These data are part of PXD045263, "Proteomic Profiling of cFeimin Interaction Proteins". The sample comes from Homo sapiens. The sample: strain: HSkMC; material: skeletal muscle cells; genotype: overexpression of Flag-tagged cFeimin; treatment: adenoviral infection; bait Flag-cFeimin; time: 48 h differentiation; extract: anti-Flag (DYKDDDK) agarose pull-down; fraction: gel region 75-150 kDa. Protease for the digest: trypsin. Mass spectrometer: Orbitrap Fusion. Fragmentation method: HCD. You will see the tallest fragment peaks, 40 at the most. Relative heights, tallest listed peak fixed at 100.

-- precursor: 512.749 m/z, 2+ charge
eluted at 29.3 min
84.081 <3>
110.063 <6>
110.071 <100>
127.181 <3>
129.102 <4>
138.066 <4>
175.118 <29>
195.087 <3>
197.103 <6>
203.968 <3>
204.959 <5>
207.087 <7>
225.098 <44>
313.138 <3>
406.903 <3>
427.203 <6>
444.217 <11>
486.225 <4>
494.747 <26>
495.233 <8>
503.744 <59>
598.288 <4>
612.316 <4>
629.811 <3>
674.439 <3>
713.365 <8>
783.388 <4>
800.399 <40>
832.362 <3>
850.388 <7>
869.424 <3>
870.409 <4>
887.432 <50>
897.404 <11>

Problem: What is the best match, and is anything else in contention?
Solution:
  HSSTGKHDR - confident

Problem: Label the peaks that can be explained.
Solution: 84.081 imm(K-NH3), 110.071 imm(H), 175.118 y(1), 197.103 a(2), 207.087 b(2)-H2O, 225.098 b(2), 427.203 y(3), 444.217 y(8)^2, 503.744 p-H2O^2, 598.288 b(6), 612.316 y(5), 713.365 y(6), 800.399 y(7), 832.362 b(8)-H2O, 869.424 y(8)-H2O, 870.409 y(8)-NH3, 887.432 y(8)

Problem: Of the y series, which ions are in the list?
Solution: y1, y3, y5, y6, y7 and y8.

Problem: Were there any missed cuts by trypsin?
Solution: missed=1; after K6.